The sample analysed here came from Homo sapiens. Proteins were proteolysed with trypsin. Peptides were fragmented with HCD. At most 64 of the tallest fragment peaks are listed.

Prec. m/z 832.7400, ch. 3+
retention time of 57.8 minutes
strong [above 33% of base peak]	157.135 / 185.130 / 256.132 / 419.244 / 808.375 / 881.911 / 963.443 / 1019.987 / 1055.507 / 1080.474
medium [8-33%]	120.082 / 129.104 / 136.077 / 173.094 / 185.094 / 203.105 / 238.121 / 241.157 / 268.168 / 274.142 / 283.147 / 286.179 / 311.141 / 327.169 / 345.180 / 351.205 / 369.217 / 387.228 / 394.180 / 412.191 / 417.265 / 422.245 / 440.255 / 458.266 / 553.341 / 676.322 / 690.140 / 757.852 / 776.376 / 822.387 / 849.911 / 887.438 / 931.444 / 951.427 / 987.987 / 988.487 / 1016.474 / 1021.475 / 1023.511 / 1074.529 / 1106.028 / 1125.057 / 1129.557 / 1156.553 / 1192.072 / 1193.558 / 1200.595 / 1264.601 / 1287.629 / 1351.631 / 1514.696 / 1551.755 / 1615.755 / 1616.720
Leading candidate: LATTALYFTYSALEEEM(ox)ERNK (99%)
Molecular formula: C110H170N26O38S; Theoretical neutral mass: 2495.1890 Da; Mass error: +3.7 ppm; Cleavages seen: 16 of 20; Source protein: Heme oxygenase 2 (HMOX2, P30519)
Peak annotations: imm. F 120.082; y1-H2O+ 129.104; imm. Y 136.077; a2+ 157.135; int. AT 173.094; int. TT-H2O 185.094; b2+ 185.130; int. TT 203.105; int. ATT-H2O 256.132; b3-H2O+ 268.168; int. ATT 274.142; int. YF-CO 283.147; b3+ 286.179; int. YF 311.141; int. ATTA 345.180; b4-H2O+ 369.217; b4+ 387.228; int. YFT-H2O 394.180; int. YFT 412.191; y3+ 417.265; b5-H2O+ 440.255; b5+ 458.266; b6-H2O+ 553.341; y11++ 676.322; y12++ 757.852; y13-CH4SO++ 776.376; y13++ 808.375; y6+ 822.387; y14-CH4SO++ 849.911; y14++ 881.911; y15-CH4SO++ 931.444; y7+ 951.427; y15++ 963.443; y16-CH4SO++ 987.987; y16-CH4SO++ isotope 988.487; y8-CH4SO+ 1016.474; y16++ 1019.987; y17-CH4SO++ 1023.511; y17++ 1055.507; y8+ 1080.474; y18++ 1106.028; y9-CH4SO+ 1129.557; y19++ 1156.553; y20++ 1192.072; y9+ 1193.558; y10-CH4SO+ 1200.595; y10+ 1264.601; y11-CH4SO+ 1287.629; y11+ 1351.631; y12+ 1514.696; y13-CH4SO+ 1551.755; y13+ 1615.755